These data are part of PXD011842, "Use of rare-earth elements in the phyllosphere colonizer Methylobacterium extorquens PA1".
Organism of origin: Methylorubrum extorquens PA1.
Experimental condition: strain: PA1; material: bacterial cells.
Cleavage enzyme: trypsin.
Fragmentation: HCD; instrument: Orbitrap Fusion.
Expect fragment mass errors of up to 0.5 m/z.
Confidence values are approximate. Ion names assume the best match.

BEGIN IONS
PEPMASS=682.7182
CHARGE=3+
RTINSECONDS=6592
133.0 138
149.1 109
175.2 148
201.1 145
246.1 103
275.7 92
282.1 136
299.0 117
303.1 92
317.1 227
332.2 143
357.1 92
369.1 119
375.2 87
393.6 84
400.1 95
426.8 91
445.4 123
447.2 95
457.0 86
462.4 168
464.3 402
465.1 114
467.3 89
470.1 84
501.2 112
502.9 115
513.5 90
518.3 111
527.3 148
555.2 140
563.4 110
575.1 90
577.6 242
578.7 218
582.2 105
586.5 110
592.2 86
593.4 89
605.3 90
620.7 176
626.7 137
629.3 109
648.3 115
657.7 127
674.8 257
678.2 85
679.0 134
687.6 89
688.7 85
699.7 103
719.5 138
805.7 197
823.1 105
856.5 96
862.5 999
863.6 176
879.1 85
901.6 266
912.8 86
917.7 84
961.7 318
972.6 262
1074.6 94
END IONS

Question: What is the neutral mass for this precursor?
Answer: Applying (m/z − 1.00728) × 3 yields 2045.133 Da.

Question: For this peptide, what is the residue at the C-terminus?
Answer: It is arginine (R).

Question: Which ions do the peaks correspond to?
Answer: 175.2 [y1], 445.4 [b4], 464.3 [y4], 577.6 [y5], 679.0 [b14++], 805.7 [y7], 862.5 [y8], 863.6 [y8 M+1], 901.6 [b9], 961.7 [y9], 972.6 [b10]

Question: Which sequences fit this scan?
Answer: IAFLGGQVDAIVGDLIFAAR - 0.99

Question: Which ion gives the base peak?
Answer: Identity of m/z 862.5: y8 - the last 8 residues (GDLIFAAR), charge 1+.